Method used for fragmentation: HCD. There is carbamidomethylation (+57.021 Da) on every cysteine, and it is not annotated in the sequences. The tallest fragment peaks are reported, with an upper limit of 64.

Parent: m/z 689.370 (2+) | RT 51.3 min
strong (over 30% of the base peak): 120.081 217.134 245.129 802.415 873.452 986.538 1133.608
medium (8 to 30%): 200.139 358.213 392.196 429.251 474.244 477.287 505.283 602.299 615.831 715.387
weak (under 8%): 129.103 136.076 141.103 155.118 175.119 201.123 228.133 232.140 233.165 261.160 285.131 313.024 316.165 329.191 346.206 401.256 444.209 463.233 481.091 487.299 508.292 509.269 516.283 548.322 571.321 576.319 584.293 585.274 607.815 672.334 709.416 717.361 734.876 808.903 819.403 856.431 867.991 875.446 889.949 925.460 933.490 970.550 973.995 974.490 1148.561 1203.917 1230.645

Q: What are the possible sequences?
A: FPFLASIQNQGR - very high

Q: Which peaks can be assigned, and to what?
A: 873.452: y8 | 802.415: y7 | 245.129: b2 | 986.538: y9 | 1133.608: y10 | 217.134: a2 | 120.081: F immonium | 358.213: int(PFL) | 392.196: b3 | 615.831: y11^2 | 602.299: y5 | 429.251: int(PFLA) | 715.387: y6 | 505.283: b4 | 474.244: y4 | 477.287: a4 | 233.165: int(FL-CO) | 548.322: a5 | 232.140: y2 | 261.160: int(FL) | 175.119: y1 | 576.319: b5 | 1230.645: y11 | 585.274: y5-NH3 | 856.431: y8-NH3 | 201.123: int(SI) | 516.283: int(PFLAS)

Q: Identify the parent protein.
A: Azurocidin (AZU1, P20160), residues 38 to 49.